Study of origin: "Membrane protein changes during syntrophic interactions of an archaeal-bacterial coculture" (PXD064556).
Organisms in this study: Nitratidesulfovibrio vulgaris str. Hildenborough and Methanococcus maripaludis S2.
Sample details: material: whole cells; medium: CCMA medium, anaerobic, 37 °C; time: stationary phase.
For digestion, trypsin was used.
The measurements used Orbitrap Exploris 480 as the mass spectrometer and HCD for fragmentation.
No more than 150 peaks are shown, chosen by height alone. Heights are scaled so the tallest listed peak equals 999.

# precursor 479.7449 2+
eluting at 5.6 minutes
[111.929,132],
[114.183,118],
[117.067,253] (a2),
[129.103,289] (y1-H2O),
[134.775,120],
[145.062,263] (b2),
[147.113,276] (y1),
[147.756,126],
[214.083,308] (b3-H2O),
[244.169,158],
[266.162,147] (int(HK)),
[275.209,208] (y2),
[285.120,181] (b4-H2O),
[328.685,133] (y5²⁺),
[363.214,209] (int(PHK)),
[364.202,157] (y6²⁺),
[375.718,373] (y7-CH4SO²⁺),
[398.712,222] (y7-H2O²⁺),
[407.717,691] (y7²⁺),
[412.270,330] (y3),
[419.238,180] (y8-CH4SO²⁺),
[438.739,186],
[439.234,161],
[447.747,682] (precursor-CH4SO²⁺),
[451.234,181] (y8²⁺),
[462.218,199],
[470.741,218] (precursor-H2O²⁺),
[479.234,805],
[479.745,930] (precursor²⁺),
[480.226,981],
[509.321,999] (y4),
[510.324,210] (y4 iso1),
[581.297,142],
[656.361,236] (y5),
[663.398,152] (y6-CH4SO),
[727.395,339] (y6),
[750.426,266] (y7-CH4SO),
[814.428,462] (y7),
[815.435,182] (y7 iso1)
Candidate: GSSAM(+15.99)PHKK (confidence 99%)
PTMs: oxidation on M5 | Calculated mass: 957.4702 Da | Error: +5.3 ppm | Share of listed intensity explained: 74% | Cleavages seen: 8 of 8 | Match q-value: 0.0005 | Source protein: Adenylosuccinate lyase (purB, Q727B3) | Protein positions: 261-269 | Species: Nitratidesulfovibrio vulgaris | Order not shown by the fragments: none